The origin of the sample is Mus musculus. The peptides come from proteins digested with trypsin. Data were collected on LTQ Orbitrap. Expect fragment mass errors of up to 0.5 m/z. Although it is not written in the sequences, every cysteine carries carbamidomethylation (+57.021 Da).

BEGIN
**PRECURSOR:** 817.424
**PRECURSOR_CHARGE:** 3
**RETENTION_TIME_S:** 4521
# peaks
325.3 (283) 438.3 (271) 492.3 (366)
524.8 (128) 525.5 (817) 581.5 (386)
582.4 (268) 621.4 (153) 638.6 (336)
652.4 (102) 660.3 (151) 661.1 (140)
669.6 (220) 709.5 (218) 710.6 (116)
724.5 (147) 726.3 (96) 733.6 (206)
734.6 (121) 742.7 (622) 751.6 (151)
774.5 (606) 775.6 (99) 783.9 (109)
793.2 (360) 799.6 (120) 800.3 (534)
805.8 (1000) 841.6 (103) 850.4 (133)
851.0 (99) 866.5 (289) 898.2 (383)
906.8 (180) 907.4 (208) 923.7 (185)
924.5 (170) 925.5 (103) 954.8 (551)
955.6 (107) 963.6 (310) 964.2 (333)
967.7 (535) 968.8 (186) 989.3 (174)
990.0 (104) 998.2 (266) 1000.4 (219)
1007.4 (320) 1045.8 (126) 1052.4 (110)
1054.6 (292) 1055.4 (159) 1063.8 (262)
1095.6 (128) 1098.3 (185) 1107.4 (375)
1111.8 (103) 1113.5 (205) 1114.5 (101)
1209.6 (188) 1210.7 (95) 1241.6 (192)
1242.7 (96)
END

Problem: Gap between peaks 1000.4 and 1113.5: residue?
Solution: The step is 113.1; leucine or isoleucine (L/I) has residue mass 113.1 and matches it.

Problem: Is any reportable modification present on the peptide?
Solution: Yes, a heavy SILAC label on R22.

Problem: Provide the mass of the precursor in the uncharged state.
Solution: Subtract 1.00728 from the m/z and multiply the result by 3: 2449.250 Da.

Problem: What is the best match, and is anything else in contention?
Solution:
1) LSVFHGETEIQNQTDLLSLSGR[Label:13C(6)] | very strong

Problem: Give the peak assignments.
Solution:
325.3 y3
438.3 y4
525.5 y5
638.6 y6
751.6 y7
866.5 y8
967.7 y9
1095.6 y10
1209.6 y11
726.3 y13++
1000.4 b9
1113.5 b10
1241.6 b11
742.7 b13++
793.2 b14++
850.4 b15++
907.4 b16++
963.6 b17++
1007.4 b18++
1063.8 b19++
1107.4 b20++
898.2 b16-H2O++
954.8 b17-H2O++
998.2 b18-H2O++
1054.6 b19-H2O++
1098.3 b20-H2O++
621.4 b11++ or y6-NH3
669.6 y12++ or b12-H2O++
733.6 b13-H2O++ or y7-H2O
968.8 y9 isotope
1114.5 b10 isotope
1210.7 y11 isotope
1242.7 b11 isotope

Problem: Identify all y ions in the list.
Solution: y3, y4, y5, y6, y7, y8, y9, y10, y11 and y13.

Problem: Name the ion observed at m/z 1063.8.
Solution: The m/z 1063.8 peak is b19++, meaning the first 19 residues (LSVFHGETEIQNQTDLLSL), charge 2+.

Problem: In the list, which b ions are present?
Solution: b9, b10, b11, b13, b14, b15, b16, b17, b18, b19 and b20.

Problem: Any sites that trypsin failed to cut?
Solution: No site was missed.